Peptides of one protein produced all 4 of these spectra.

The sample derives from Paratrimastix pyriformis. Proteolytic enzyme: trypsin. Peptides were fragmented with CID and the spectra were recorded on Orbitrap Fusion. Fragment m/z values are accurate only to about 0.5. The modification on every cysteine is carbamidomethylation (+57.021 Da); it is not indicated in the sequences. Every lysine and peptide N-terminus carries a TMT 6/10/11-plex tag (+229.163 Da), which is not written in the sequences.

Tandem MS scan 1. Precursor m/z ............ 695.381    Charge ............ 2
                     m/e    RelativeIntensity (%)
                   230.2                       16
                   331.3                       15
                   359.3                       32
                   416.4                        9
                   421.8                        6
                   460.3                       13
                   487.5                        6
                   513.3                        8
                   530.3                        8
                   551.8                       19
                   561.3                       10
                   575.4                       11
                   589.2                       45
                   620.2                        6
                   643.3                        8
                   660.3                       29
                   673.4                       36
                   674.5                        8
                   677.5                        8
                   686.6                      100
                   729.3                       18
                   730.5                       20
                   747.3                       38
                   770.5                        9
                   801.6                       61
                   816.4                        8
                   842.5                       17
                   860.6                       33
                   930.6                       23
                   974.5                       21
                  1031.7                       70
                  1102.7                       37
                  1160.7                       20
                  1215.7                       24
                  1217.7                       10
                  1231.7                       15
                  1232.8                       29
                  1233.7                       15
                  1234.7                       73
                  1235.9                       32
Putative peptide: ETEASLNQIR
Probability correct: 99%
Could also be: none in contention
Ion assignments: precursor-H2O++ 686.6; y9 1031.7; y7 801.6; b3 589.2; b5 747.3; b8 1102.7; b6 860.6; b1 359.3; b4 660.3; b9 1215.7; y8 930.6; b7 974.5; y6 730.5; b5-H2O 729.3; b6-H2O 842.5; a1 331.3; b2 460.3; a3 561.3; y3 416.4; y4-NH3 513.3; y4 530.3

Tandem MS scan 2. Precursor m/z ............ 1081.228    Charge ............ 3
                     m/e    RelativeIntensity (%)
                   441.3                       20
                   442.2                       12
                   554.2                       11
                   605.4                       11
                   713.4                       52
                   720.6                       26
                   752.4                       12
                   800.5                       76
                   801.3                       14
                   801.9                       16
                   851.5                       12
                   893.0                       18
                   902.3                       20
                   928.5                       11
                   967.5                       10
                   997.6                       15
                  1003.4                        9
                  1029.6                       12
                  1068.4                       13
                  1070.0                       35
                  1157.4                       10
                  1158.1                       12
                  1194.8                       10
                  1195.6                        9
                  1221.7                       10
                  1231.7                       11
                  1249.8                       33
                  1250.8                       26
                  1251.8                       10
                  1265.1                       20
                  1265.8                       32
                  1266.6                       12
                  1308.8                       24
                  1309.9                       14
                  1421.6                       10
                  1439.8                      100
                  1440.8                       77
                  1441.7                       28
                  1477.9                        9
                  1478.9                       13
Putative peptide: LVYFVDDLNMPEVDIYGTQSPNTLLR
Probability correct: 99%
Could also be: none in contention
Ion assignments: b10 1439.8; b10 iso1 1440.8; y7 800.5; y6 713.4; y11 1249.8; b10++ 720.6; y11 iso1 1250.8; b9 1308.8; b20++ 1265.1; y16++ 902.3; y16-H2O++ 893.0; b9 iso1 1309.9; y7 iso1 801.3; y9 1029.6; b5 851.5; b4 752.4; y11-H2O 1231.7; y8 928.5; b3 605.4; y17++ 967.5; b8 1194.8; b23++ 1421.6; b19++ 1221.7; y13 or b24++ 1477.9; b8 iso1 1195.6

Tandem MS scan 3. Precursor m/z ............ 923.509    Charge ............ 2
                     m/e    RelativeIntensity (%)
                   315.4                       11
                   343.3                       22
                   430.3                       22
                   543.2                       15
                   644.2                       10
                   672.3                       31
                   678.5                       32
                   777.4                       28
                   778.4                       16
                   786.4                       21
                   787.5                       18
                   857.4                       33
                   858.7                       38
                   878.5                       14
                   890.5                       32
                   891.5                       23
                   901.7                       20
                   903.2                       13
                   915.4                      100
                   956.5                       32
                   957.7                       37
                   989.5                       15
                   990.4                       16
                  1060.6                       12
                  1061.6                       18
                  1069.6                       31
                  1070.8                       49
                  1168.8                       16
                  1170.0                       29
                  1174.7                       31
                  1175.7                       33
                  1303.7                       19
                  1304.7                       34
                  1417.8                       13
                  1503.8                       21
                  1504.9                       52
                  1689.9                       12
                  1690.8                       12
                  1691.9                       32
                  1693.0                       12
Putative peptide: LSIENAVIVTNCQR
Probability correct: 99%
Could also be: none in contention
Ion assignments: precursor-NH3++ 915.4; b6 857.4; y5 678.5; y7 890.5; b7 956.5; y10 1174.7; b4 672.3; b8 1069.6; y6 777.4; y7 iso1 891.5; b2 430.3; b1 343.3; b5 786.4; y13 1503.8; y11 1303.7; b9 1168.8; y6 iso1 778.4; b3 543.2; y8 989.5; y9 1060.6; a1 315.4

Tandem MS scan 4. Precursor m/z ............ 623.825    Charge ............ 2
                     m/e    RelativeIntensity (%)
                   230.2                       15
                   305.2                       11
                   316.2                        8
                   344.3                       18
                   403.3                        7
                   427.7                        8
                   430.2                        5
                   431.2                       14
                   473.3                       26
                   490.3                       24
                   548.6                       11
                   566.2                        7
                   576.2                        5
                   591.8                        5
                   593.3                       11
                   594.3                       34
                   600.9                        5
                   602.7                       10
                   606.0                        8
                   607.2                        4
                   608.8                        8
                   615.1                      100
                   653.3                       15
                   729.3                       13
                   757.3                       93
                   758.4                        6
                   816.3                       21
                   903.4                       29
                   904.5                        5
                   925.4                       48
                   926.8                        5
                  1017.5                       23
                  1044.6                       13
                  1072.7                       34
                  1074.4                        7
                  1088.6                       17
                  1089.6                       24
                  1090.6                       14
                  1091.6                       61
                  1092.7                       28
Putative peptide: NSYYPAFR
Probability correct: 99%
Could also be: none in contention
Ion assignments: precursor-H2O++ 615.1; b4 757.3; b6 925.4; b7 1072.7; b3 594.3; y7 903.4; y4-NH3 473.3; y4 490.3; y6 816.3; b1 344.3; y5 653.3; b2 431.2; y2-NH3 305.2; a1 316.2; a2 403.3; a3 566.2; b4 iso1 758.4; b3-H2O 576.2; y7 iso1 904.5

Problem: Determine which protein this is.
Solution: Dynein heavy chain 17 (PAPYR_7802, A0ABQ8UEL3).